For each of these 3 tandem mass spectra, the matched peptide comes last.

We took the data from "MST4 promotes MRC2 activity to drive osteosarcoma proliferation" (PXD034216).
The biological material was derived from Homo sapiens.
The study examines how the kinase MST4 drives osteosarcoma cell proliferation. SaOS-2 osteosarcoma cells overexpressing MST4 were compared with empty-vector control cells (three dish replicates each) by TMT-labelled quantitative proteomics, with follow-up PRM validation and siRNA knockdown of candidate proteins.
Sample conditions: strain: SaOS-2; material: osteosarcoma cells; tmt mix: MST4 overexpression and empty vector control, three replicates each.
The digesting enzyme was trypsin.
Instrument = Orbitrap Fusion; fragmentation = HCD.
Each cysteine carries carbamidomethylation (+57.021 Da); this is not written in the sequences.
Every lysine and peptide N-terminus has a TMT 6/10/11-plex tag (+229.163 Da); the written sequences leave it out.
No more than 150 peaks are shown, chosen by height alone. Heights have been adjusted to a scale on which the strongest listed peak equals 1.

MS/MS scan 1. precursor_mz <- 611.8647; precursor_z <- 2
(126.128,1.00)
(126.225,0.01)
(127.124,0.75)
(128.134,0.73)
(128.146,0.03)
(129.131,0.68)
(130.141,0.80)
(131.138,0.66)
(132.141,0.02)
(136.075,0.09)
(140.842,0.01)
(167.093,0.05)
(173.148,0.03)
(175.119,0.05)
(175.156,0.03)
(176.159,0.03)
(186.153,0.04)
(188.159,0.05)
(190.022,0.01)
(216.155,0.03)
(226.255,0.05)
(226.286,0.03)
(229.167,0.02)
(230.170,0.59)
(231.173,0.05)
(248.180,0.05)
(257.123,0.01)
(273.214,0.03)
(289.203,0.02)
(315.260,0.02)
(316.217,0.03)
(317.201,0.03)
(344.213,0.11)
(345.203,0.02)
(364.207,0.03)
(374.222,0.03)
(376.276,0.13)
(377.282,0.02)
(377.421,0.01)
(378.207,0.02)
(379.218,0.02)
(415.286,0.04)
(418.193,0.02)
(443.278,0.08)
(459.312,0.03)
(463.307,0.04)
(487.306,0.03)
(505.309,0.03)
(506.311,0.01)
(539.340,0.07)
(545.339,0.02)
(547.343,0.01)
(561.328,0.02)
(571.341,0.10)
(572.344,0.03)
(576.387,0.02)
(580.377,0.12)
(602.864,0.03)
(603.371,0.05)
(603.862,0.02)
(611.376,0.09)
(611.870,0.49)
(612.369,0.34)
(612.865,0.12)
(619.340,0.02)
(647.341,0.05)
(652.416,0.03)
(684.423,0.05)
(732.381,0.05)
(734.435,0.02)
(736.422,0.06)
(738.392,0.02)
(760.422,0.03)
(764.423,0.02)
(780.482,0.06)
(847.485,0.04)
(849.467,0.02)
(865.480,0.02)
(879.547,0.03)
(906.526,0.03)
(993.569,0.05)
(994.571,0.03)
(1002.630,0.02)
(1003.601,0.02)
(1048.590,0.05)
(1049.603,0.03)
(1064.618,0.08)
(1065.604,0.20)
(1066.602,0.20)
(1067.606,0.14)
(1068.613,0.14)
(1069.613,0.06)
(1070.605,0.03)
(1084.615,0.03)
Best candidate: SGLCLSK
How sure: confident, 98%
Modifications: only the fixed ones; Monoisotopic mass: 1221.7157 Da; Matched intensity: 59%; Order not shown by the fragments: none
Matched peaks:
376.276,y1
463.307,y2
576.387,y3
736.422,y4
906.526,y6
317.201,b1
374.222,b2
487.306,b3
647.341,b4
760.422,b5
289.203,a1
459.312,a3
619.340,a4
602.864,prec-H2O^2
230.170,whole tag
126.128,tag reporter
127.124,tag reporter
128.134,tag reporter
129.131,tag reporter
130.141,tag reporter
131.138,tag reporter
132.141,tag reporter M+1
231.173,whole tag M+1
377.282,y1 M+1

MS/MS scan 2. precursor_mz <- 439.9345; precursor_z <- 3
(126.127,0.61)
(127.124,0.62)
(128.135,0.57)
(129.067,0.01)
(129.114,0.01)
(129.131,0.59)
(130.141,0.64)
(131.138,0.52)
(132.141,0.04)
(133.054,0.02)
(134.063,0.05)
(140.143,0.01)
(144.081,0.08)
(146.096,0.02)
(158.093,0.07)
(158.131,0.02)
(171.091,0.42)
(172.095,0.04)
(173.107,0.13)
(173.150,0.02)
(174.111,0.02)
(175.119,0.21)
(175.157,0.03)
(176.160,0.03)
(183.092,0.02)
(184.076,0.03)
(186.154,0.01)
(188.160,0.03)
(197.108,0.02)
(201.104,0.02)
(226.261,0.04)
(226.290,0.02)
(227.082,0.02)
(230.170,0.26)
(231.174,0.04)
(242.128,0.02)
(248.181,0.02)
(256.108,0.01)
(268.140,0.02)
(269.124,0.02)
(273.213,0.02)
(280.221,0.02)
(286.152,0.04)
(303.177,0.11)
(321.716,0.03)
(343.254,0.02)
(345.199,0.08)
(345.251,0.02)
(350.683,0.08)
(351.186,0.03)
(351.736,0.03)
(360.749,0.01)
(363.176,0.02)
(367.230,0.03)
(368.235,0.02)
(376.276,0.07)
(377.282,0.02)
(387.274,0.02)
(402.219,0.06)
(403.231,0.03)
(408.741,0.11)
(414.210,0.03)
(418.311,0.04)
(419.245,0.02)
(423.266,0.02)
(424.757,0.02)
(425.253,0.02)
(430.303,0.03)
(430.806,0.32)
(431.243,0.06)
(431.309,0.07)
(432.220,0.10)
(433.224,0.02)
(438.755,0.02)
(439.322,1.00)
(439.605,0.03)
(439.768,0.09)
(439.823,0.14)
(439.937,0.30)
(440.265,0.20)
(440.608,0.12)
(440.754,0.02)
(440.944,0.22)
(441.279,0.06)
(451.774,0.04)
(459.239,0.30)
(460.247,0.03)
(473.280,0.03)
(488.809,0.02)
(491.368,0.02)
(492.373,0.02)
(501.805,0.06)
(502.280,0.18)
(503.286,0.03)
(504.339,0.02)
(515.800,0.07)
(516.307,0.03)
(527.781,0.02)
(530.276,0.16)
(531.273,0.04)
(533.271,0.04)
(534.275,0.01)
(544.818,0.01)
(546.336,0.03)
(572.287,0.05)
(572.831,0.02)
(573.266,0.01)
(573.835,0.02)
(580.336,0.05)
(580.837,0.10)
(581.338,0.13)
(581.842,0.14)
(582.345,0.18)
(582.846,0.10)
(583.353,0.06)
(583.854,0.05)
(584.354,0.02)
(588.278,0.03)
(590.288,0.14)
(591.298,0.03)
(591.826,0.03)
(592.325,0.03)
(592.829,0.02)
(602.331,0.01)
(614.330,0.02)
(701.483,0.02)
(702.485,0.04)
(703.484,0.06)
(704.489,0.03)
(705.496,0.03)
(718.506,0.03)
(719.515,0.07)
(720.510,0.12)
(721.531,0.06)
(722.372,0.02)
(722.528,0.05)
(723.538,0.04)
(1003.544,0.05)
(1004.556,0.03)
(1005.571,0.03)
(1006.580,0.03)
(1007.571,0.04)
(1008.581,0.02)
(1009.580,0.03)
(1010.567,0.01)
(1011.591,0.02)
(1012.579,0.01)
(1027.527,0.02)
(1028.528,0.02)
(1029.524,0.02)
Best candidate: KEEGQIR
How sure: probable, 90%
Modifications: only the fixed ones; Monoisotopic mass: 1316.7818 Da; Matched intensity: 37%; Order not shown by the fragments: K1-E2
Matched peaks:
175.119,y1
473.280,y4
602.331,y5
423.266,b3^2
451.774,b4^2
515.800,b5^2
158.093,y1-NH3
1012.579,b5-H2O
439.937,prec^3
129.114,immonium R
230.170,whole tag
126.127,tag reporter
127.124,tag reporter
128.135,tag reporter
129.131,tag reporter
130.141,tag reporter
131.138,tag reporter
132.141,tag reporter M+1
231.174,whole tag M+1

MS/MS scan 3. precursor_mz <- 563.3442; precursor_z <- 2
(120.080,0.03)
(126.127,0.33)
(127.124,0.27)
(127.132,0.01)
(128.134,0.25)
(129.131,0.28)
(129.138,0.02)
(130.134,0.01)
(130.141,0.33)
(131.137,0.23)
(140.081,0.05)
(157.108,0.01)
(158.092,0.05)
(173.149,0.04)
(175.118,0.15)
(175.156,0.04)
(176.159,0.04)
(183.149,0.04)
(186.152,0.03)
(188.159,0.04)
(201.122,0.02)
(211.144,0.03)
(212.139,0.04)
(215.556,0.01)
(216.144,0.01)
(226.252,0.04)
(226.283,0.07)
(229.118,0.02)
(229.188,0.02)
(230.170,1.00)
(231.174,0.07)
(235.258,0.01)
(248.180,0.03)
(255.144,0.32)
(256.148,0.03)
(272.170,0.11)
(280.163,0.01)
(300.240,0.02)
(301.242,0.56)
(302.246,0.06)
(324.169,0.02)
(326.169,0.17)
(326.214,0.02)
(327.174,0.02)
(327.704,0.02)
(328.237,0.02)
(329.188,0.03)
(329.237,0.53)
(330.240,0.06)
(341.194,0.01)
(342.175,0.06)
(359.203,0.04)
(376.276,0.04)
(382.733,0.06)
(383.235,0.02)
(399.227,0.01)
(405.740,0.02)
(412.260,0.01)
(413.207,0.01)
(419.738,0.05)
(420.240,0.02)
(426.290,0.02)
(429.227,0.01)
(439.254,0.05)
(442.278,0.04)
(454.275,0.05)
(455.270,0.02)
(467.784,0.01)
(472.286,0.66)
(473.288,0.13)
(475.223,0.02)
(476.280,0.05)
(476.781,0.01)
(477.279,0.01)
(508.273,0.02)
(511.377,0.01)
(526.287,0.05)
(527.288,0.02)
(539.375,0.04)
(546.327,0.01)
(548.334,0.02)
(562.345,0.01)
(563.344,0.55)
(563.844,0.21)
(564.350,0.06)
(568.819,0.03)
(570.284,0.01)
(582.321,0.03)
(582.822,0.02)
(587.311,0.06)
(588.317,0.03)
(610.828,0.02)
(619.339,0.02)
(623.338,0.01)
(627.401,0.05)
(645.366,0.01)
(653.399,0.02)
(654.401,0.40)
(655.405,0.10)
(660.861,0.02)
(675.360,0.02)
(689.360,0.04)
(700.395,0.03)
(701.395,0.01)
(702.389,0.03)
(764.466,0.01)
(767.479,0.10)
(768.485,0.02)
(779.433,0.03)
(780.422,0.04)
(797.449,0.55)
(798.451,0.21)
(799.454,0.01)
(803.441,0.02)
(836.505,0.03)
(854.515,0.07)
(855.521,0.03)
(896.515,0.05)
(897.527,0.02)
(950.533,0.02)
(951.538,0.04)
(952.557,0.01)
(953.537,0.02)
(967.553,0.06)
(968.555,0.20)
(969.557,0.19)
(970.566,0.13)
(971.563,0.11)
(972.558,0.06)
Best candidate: VPLDLSPR
How sure: confident, 99%
Modifications: only the fixed ones; Monoisotopic mass: 1124.6756 Da; Matched intensity: 79%; Order not shown by the fragments: none
Matched peaks:
175.118,y1
272.170,y2
359.203,y3
472.286,y4
587.311,y5
700.395,y6
797.449,y7
399.227,y7^2
329.237,b1
426.290,b2
539.375,b3
654.401,b4
767.479,b5
854.515,b6
157.108,y1-H2O
158.092,y1-NH3
255.144,y2-NH3
341.194,y3-H2O
342.175,y3-NH3
454.275,y4-H2O
570.284,y5-NH3
779.433,y7-H2O
780.422,y7-NH3
836.505,b6-H2O
301.242,a1
511.377,a3
563.344,prec^2
183.149,internal PL-CO
201.122,internal LS
211.144,internal PL
229.118,internal LD
326.169,internal PLD
439.254,internal PLDL
526.287,internal PLDLS
623.338,internal PLDLSP
230.170,whole tag
126.127,tag reporter
127.124,tag reporter
127.132,tag reporter
128.134,tag reporter
129.131,tag reporter
129.138,tag reporter
130.134,tag reporter
130.141,tag reporter
131.137,tag reporter
231.174,whole tag M+1
256.148,y2-NH3 M+1
302.246,a1 M+1
327.174,internal PLD M+1
330.240,b1 M+1
473.288,y4 M+1
527.288,internal PLDLS M+1
563.844,prec^2 M+1
564.350,prec^2 M+2
588.317,y5 M+1
655.405,b4 M+1
701.395,y6 M+1
768.485,b5 M+1
798.451,y7 M+1
799.454,y7 M+2
855.521,b6 M+1